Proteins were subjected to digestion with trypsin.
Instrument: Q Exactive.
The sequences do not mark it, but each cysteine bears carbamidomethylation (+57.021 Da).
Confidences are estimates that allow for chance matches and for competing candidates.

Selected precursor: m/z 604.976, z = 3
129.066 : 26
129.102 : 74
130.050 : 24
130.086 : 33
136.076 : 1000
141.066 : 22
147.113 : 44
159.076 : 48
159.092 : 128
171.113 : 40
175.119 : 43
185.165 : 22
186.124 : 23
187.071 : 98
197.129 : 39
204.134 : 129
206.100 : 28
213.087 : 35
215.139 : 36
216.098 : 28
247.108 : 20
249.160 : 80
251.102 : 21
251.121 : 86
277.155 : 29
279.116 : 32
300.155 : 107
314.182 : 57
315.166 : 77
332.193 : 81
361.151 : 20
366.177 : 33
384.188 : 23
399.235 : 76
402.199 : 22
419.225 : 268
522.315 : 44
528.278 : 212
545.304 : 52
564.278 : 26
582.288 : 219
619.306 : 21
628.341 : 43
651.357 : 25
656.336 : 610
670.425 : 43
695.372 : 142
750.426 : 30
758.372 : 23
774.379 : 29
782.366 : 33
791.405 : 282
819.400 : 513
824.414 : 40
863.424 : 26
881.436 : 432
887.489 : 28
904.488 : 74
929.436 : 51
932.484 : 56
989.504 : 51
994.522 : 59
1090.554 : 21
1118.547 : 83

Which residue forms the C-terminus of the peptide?
That is lysine (K).

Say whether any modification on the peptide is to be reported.
No, nothing to report.

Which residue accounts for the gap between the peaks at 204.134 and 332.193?
The distance between the peaks is 128.059, which fits the residue mass of glutamine (Q), 128.059.

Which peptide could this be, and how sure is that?
1) RELEQYIGELYSQGK, 99%

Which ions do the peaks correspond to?
- y1-H2O, 129.102
- y1-NH3, 130.086
- imm. Y, 136.076
- y1, 147.113
- int. GE-CO, 159.076
- int. IG, 171.113
- y2-H2O, 186.124
- int. GE, 187.071
- y2, 204.134
- int. SQ, 216.098
- int. YI-CO, 249.160
- int. YS, 251.102
- int. YI, 277.155
- int. IGE, 300.155
- y3-H2O, 314.182
- y3-NH3, 315.166
- y3, 332.193
- b3, 399.235
- y4-NH3, 402.199
- y4, 419.225
- b4, 528.278
- y5-H2O, 564.278
- y5, 582.288
- a5, 628.341
- b5, 656.336
- y6, 695.372
- a6, 791.405
- b6, 819.400
- y7, 824.414
- y8-H2O, 863.424
- y8, 881.436
- a7, 904.488
- b7, 932.484
- b8, 989.504
- y9, 994.522
- a9, 1090.554
- b9, 1118.547

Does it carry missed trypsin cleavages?
Yes: after R1 (1 in all).

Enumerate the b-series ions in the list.
b3, b4, b5, b6, b7, b8 and b9.

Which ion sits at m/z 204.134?
Peak m/z 204.134 -> y2: the last 2 residues (GK), charge 1+.

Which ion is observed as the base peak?
At m/z 136.076 the ion is imm. Y, which denotes the immonium ion of tyrosine.